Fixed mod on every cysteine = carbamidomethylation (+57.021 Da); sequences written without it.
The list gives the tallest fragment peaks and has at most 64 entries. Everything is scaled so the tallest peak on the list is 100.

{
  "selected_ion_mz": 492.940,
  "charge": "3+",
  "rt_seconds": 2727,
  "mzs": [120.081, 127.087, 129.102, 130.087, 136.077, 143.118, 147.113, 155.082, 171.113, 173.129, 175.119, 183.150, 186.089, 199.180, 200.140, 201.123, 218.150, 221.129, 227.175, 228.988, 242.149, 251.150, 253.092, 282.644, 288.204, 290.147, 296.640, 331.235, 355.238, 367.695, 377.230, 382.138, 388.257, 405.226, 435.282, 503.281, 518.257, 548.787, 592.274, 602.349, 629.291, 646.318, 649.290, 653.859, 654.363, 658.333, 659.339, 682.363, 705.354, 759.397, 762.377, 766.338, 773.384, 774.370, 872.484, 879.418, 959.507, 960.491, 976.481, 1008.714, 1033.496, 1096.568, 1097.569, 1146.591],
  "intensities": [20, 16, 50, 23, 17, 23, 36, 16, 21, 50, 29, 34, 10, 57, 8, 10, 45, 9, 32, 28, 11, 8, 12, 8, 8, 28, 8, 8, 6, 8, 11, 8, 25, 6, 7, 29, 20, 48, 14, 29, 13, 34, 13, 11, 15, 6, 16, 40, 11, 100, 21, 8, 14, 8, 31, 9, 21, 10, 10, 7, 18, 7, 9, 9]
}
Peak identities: y1 +K 147.113; y2 +A 218.150; y3 +I 331.235; y4 +G 388.257; y5 +D 503.281; y6 +V 602.349; y9 +DEI 959.507; y10 +H 1096.568; y10^2+ 548.787; y12^2+ +PL 653.859; y13^2+ +G 682.363; b2 +LG 171.113; b7 762.377; b11 1146.591; y1-H2O 129.102; y1-NH3 130.087; y2-H2O 200.140; y2-NH3 201.123; a2 143.118; int GIA 242.149; int HDE 382.138; int GPLH 405.226; int PLHDE 592.274; int PLHDEI 705.354; y12^2+ isotope 654.363; y10 isotope 1097.569
Rank 1: LGPLHDEIVDGIAK 0.99
Mods: none | Calculated mass: 1475.7984 Da | Matched intensity: 42% | Bonds covered: 11 of 13 | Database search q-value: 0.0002 | Neutral mass: 1475.798 Da | Residues whose order the peaks leave open: P3-L4, D6-E7

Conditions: Recorded for this sample: organism: Metallosphaera javensis; material: whole cells; treatment: none (host monoculture). Digestion: trypsin. Mass spectrometer: Orbitrap Exploris 480. Fragmentation method: HCD.